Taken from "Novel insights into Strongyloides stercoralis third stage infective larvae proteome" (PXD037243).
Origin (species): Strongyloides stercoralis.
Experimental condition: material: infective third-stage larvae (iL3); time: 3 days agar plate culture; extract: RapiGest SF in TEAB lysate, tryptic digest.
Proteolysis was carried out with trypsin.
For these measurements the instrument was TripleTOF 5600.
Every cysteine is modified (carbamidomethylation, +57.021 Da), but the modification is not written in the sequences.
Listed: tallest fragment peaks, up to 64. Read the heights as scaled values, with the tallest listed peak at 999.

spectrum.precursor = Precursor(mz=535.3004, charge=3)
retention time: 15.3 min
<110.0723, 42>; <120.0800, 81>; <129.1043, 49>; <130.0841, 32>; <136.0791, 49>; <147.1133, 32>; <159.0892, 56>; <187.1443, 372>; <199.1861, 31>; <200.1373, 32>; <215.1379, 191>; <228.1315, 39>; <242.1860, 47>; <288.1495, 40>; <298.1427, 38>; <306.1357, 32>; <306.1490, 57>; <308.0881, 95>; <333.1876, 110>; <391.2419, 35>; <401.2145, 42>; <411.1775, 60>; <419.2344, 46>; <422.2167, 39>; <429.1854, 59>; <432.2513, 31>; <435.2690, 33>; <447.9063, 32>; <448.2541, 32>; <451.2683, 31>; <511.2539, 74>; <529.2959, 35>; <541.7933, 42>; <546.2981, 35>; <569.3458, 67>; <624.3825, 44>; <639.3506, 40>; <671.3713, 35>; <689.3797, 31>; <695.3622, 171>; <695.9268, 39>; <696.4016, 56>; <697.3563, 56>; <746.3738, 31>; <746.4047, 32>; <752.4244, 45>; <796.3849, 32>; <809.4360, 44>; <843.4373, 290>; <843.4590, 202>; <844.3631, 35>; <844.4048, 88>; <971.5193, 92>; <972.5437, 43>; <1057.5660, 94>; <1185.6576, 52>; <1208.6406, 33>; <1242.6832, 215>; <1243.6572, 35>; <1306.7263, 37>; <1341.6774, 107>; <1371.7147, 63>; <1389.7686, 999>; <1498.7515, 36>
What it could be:
* TLFGTLKPAENVWK - 99%
Mods: none
Molecular formula: C76H118N18O20
Theoretical neutral mass: 1602.8770 Da
Share of listed intensity explained: 55%
Cleavages seen: 9 of 13
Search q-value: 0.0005
Observed mass: 1602.879 Da
Order taken from the database: T1-L2, T5-L6, A9-E10, N11-V12
Assignments:
imm. F: 120.0800
y1-NH3: 130.0841
y1: 147.1133
imm. W: 159.0892
a2: 187.1443
b2: 215.1379
int(LK): 242.1860
y2: 333.1876
b4-H2O: 401.2145
b4: 419.2344
y7++: 422.2167
prec-H2O+++: 529.2959
y4: 546.2981
y6: 746.3738
y7: 843.4373
y8: 971.5193
y10: 1185.6576
y11: 1242.6832
y12-H2O: 1371.7147
y12: 1389.7686